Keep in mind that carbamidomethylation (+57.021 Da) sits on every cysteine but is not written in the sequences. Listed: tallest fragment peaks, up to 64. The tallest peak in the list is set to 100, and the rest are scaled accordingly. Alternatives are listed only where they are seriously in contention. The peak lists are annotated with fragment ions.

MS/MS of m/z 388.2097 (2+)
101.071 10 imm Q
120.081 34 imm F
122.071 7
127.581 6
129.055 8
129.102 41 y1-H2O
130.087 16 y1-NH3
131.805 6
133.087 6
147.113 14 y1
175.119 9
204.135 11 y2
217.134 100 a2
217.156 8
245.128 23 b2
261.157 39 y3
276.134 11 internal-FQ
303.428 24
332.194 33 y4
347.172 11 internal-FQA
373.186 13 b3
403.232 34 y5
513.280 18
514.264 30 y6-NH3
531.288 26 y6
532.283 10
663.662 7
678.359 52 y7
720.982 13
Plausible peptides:
* PFQAAGGK | firm
Formula: C35H54N10O10 | Calculated mass: 774.4024 Da | Precursor mass error: +3.1 ppm | Matched intensity: 80% | Taxon: Mus musculus | Neutral mass: 774.405 Da | Specificity: one end was not made by the enzyme

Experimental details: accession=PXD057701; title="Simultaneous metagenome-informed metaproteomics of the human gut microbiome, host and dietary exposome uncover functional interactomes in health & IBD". The study covers Homo sapiens and Mus musculus. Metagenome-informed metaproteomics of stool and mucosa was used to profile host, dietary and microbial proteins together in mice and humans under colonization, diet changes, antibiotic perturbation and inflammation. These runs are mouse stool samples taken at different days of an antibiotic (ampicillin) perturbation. Cleaved with trypsin. The peptide ions were fragmented by HCD.